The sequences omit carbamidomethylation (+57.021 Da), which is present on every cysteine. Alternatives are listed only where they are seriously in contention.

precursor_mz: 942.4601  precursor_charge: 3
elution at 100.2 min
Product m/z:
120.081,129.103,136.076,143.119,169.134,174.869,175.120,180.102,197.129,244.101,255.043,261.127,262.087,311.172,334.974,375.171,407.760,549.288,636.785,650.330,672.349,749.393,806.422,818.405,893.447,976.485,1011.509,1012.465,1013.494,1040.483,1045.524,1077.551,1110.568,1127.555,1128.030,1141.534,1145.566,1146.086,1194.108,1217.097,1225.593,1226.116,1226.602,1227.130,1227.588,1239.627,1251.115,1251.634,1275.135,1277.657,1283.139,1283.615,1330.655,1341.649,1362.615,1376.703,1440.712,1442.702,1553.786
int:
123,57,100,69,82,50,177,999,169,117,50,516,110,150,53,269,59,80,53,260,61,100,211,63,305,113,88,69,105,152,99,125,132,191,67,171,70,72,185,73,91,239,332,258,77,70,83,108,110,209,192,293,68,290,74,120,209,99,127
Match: LM(ox)NPTYGDLNHLVSLTM(ox)SGVTTCLR 0.99
Mods: oxidation on M2 and oxidation on M17; Theoretical neutral mass: 2824.3558 Da; Backbone bonds with an ion: 14 of 24; Residues whose order the peaks leave open: L1-M2, P4-Y6, G7-H11, S14-L15, T22-L24
Peak identities: 261.127 is b2; 893.447 is y8; 1341.649 is y12; 375.171 is b3; 650.330 is y5; 1226.116 is y22++; 806.422 is y7; 1440.712 is y13; 1277.657 is y12-CH4SO; 1283.139 is y23++; 1194.108 is y22-CH4SO++; 175.120 is y1; 1141.534 is y10; 197.129 is b2-CH4SO; 1040.483 is y9; 311.172 is b3-CH4SO; 1553.786 is y14; 976.485 is y9-CH4SO; 262.087 is internal M(ox)N; 136.076 is immonium Y; 749.393 is y6; 1045.524 is y19++; 549.288 is y4; 1217.097 is y22-H2O++; 636.785 is b11++

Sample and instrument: Protein cleavage by trypsin. Mass spectrometer used: Q Exactive HF.